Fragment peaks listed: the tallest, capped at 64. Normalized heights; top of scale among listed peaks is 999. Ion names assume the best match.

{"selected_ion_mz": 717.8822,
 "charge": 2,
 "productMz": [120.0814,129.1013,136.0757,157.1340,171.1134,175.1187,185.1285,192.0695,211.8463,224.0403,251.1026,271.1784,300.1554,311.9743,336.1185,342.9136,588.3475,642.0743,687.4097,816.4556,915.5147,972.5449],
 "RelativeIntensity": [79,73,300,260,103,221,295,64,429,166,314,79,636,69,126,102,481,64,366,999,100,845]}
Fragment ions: 175.1187 [y1], 588.3475 [y6], 687.4097 [y7], 816.4556 [y8], 915.5147 [y9], 972.5449 [y10], 185.1285 [b2], 300.1554 [b3], 271.1784 [y2-NH3], 157.1340 [a2], 336.1185 [DYG internal], 136.0757 [imm(Y)]
Leading candidate: LADYGVEVGTAALR
Probability correct: 99%
PTMs: none
Elemental formula: C63H103N17O21
Monoisotopic mass: 1433.7514 Da
Source protein: Putative dipeptidase YkvY (ykvY, O31689)
Residues: 152-165
Residues whose order the peaks leave open: L1-A2, G9-L13

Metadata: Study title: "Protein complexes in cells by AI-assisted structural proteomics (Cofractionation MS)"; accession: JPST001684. The sample derives from Bacillus subtilis subsp. subtilis str. 168. Conditions of this sample: strain: 168. Protease for the digest: trypsin. The instrument used was Q Exactive.